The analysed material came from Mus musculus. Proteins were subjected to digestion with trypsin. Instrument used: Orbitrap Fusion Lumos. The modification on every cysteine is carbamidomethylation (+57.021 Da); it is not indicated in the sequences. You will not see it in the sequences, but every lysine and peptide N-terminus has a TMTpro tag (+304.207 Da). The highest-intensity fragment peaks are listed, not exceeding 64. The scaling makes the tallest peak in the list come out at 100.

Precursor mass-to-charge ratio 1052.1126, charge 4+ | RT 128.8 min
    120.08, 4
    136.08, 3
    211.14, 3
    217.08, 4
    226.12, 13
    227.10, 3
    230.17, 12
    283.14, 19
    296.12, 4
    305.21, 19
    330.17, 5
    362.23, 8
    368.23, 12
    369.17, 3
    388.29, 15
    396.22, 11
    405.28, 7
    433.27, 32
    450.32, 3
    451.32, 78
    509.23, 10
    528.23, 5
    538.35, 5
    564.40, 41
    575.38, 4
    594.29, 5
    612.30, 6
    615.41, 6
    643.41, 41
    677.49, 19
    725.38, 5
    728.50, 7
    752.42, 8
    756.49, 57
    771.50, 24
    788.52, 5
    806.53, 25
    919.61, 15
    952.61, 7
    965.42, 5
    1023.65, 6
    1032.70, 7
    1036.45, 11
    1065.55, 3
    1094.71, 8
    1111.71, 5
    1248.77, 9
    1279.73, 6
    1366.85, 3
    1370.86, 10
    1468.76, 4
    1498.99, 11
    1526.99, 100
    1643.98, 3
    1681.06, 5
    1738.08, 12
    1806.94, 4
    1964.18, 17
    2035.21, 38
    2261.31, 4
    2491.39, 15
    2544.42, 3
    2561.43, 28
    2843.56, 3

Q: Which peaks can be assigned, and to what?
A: 451.32 [y(1) +K] | 564.40 [y(2) +L] | 677.49 [y(3) +L] | 806.53 [y(4) +E] | 919.61 [y(5) +I] | 1032.70 [y(6) +L] | 1248.77 [y(8) +SE] | 1643.98 [y(12)] | 362.23 [b(1) +G] | 433.27 [b(2) +A] | 643.41 [b(4) +PI] | 756.49 [b(5) +I] | 952.61 [b(7) +PV] | 1023.65 [b(8) +A] | 1526.99 [b(10) +AK] | 1681.06 [b(12) +PG] | 1738.08 [b(13) +G] | 1964.18 [b(15) +PE] | 2035.21 [b(16) +A] | 2261.31 [b(18) +PE] | 2491.39 [b(20) +TE] | 788.52 [y(4)-H2O] | 2544.42 [b(21)-H2O] | 405.28 [a(2)] | 615.41 [a(4)] | 728.50 [a(5)] | 1498.99 [a(10)] | 211.14 [int PI] | 217.08 [int SE] | 226.12 [int PQ] | 227.10 [int PE] | 283.14 [int PQG] | 330.17 [int ISE] | 396.22 [int PQGI] | 509.23 [int PGGPEA] | 528.23 [int PETEA] | 575.38 [int AAK] | 612.30 [int PQGISE] | 771.50 [int PVAAK] | 305.21 [tag ion]

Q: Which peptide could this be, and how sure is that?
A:
- GAPIIPVAAKPGGPEAPETEAPQGISELIELLK, probability 0.99

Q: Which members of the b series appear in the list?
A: b1, b2, b4, b5, b7, b8, b10, b12, b13, b15, b16, b18 and b20.

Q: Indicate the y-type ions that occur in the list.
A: y1, y2, y3, y4, y5, y6, y8 and y12.